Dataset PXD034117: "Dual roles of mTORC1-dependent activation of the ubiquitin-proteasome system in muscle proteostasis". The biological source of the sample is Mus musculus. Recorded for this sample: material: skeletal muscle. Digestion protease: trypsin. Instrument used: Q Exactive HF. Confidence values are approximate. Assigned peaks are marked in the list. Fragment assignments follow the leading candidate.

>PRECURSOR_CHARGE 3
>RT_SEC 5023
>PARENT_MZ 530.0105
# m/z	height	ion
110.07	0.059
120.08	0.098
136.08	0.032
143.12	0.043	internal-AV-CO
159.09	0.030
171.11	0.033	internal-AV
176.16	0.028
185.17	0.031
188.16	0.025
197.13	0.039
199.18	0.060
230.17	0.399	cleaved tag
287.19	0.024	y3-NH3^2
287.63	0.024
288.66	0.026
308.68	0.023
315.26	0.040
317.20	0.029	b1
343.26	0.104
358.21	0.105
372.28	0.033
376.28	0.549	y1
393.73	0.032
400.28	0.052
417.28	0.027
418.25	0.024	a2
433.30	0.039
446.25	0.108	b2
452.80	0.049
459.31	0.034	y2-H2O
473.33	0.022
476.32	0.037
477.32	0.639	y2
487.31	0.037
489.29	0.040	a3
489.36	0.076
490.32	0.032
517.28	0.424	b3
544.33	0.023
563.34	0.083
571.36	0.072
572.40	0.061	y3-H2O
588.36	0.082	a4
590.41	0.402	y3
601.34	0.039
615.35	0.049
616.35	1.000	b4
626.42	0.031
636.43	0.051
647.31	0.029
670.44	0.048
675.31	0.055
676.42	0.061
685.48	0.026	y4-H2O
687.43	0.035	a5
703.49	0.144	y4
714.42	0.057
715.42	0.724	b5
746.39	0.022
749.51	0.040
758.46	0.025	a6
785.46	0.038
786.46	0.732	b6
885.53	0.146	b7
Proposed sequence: [TMT6plex]-SEAVVAVLLTK[TMT6plex] [very strong, 99%]
Mods: a TMT 6/10/11-plex tag on the N-terminus and a TMT 6/10/11-plex tag on K11; Elemental formula: C67[13C]8H132N14[15N]2O20; Theoretical neutral mass: 1587.0013 Da; Error: +5.3 ppm; Explained intensity: 75%; Bond coverage: 10 of 10; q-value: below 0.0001; Protein's organism: Mus musculus; Observed mass: 1587.010 Da